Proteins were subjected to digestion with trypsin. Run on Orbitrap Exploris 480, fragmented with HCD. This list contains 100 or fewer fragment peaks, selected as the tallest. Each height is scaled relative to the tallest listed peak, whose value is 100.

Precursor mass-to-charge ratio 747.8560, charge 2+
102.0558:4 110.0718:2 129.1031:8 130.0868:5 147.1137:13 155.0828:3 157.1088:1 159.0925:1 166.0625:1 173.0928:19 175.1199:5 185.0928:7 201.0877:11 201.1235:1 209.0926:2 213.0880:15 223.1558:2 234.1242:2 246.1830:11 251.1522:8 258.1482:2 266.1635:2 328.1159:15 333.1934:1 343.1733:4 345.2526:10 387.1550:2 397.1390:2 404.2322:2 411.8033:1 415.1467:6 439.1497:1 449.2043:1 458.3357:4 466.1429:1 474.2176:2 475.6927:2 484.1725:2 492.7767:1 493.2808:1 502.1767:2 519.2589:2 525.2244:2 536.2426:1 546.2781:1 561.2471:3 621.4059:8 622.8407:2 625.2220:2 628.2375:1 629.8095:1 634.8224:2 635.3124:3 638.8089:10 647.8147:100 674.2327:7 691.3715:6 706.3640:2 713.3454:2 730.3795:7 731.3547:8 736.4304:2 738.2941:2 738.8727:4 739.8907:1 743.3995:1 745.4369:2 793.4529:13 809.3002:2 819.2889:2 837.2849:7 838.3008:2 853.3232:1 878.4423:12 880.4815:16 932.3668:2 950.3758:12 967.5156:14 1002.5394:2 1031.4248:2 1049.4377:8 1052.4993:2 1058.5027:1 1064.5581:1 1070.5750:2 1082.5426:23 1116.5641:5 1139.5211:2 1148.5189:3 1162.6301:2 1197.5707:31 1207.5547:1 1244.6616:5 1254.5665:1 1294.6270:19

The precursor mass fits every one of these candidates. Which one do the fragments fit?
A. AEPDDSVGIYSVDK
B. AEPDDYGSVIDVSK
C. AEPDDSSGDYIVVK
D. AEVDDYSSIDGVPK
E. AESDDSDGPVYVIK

C: AEPDDSSGDYIVVK.

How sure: 99%
Annotation:
- 647.8147: y12++
- 1197.5707: y11+
- 1082.5426: y10+
- 173.0928: a2+
- 1294.6270: y12+
- 880.4815: y8+
- 213.0880: int(PD)
- 328.1159: int(PDD)
- 967.5156: y9+
- 147.1137: y1+
- 793.4529: y7+
- 246.1830: y2+
- 201.0877: b2+
- 638.8089: y12-H2O++
- 345.2526: y3+
- 621.4059: y5+
- 129.1031: y1-H2O+
- 185.0928: int(PD-CO)
- 415.1467: int(PDDS)
- 130.0868: y1-NH3+
- 102.0558: immonium E
- 458.3357: y4+
- 736.4304: y6+
- 449.2043: int(GDYI)